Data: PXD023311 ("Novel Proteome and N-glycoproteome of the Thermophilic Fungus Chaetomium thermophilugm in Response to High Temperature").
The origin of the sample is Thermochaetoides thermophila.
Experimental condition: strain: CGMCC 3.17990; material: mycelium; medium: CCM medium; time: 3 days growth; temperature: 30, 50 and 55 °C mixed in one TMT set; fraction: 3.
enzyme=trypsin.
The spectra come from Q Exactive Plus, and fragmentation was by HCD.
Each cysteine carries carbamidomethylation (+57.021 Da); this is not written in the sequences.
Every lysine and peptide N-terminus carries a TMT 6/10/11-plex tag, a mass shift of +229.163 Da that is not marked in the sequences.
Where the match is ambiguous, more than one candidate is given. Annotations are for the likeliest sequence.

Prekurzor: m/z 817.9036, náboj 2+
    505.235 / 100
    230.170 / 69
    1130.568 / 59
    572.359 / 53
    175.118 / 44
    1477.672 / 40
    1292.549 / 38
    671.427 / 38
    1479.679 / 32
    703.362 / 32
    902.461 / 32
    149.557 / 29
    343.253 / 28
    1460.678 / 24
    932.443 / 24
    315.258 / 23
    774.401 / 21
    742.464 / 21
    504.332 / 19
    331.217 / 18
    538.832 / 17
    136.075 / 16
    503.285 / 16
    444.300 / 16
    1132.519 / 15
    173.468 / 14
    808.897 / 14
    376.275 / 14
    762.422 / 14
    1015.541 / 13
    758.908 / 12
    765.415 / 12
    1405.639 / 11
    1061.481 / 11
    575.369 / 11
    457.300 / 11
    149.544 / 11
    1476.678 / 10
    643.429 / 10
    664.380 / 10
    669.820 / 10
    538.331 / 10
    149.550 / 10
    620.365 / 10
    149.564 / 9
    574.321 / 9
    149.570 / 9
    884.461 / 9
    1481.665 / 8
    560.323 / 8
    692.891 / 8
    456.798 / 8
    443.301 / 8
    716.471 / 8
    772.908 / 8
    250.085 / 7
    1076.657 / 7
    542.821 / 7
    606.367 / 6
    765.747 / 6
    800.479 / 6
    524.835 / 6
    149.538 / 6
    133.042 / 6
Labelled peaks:
m/z 133.042: immonium C(cam)
m/z 175.118: y1
m/z 230.170: tag ion
m/z 315.258: a1
m/z 343.253: b1
m/z 503.285: b2
m/z 505.235: y5
m/z 574.321: b3
m/z 703.362: b4
m/z 774.401: b5
m/z 808.897: p-H2O++
m/z 902.461: b6
m/z 932.443: y9
m/z 1015.541: b7
m/z 1061.481: y10
m/z 1130.568: b8
m/z 1132.519: y11
m/z 1292.549: y12
m/z 1460.678: b12
Rank 1: ICAEAQLDGSADR
P(correct): 99%
Chemical formula: C63[13C]4H112N19[15N]O25S; Bond coverage: 9 of 12; Order not fixed by the main ion series: G9-D12